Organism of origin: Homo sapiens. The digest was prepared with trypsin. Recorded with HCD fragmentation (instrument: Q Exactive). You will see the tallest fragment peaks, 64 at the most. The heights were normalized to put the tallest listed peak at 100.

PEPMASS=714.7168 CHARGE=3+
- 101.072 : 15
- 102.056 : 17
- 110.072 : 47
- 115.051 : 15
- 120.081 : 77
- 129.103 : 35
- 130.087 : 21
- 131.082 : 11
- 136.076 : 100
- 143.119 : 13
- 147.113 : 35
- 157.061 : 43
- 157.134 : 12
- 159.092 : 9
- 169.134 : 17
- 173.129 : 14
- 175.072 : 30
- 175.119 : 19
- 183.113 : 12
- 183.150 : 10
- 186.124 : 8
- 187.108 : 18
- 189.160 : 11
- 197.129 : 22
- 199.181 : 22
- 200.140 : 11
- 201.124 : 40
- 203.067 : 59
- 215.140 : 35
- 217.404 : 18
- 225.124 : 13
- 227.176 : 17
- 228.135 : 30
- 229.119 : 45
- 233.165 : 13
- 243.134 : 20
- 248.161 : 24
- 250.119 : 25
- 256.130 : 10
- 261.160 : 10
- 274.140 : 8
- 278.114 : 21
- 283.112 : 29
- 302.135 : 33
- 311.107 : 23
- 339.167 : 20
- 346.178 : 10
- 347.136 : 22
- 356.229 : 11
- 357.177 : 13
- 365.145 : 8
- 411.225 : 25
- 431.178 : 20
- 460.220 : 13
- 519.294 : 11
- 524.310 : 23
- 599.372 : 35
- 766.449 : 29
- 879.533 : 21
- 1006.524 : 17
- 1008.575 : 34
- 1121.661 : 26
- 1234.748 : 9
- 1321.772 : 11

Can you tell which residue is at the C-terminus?
That is lysine (K).

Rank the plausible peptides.
- SDVEINYSLIEIK[GG]LYTK | 0.99

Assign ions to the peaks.
Imm-E (102.056), y1-H2O (129.103), y1-NH3 (130.087), Imm-Y (136.076), y1 (147.113), a2 (175.072), b2 (203.067), y2 (248.161), a3 (274.140), b3 (302.135), int EIN-H2O (339.167), int NYS-H2O (347.136), int EIN (357.177), int NYS (365.145), y3 (411.225), b4 (431.178), int K[GG]LY (519.294), y4 (524.310), y5 (766.449), y6 (879.533), y7 (1008.575), y8 (1121.661), y9 (1234.748), y10 (1321.772)

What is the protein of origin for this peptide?
BOS complex subunit NOMO1 (NOMO1, Q15155), residues 45 to 61 (shared; other genes: 2).

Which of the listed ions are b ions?
b2, b3 and b4.

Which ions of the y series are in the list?
y1, y2, y3, y4, y5, y6, y7, y8, y9 and y10.